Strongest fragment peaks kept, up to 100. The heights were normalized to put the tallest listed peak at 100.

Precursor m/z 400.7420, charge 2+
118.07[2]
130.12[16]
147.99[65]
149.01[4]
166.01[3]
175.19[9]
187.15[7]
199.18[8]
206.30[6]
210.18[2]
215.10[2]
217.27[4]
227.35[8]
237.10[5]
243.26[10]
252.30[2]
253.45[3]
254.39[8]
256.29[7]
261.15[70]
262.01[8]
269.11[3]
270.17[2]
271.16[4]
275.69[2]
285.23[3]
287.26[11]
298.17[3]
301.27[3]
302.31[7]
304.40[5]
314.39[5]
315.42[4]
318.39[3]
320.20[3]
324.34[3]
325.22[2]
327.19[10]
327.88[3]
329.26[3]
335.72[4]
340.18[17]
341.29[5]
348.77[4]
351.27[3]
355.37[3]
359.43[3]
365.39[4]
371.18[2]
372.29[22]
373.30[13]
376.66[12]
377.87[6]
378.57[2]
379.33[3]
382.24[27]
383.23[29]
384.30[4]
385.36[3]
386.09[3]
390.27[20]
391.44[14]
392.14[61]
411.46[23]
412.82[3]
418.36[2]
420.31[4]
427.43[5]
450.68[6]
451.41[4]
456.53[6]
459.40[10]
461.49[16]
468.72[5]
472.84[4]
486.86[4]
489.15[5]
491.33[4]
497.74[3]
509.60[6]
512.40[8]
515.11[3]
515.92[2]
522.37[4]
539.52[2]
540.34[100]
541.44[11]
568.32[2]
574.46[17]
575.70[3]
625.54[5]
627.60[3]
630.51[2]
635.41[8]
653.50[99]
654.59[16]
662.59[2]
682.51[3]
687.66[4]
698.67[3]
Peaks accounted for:
ion	m/z
y1-H2O	130.12
y1	147.99
a2	199.18
b2	227.35
y2-H2O	243.26
y2	261.15
b3	340.18
y3-H2O	372.29
y3	390.27
p-H2O 2+	392.14
b4	411.46
y4	461.49
b5-H2O	522.37
b5	540.34
b5 isotope	541.44
y5	574.46
b6	653.50
b6 isotope	654.59
Suggested sequence: ILLAELE
Chance of being right: 0.98
Competing matches: nothing close
Mods: none
Calculated mass: 799.4691 Da
Error: +0.4 ppm
Backbone bonds with an ion: 5 of 6
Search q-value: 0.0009
Cleavage: one end was not made by the enzyme

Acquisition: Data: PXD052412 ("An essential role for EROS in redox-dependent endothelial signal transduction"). Sample organism: Homo sapiens. Cleaved with trypsin. For these measurements the instrument was LTQ Orbitrap Elite and fragmentation was done by CID. Fragment masses are of low resolution, good to about 0.5 m/z.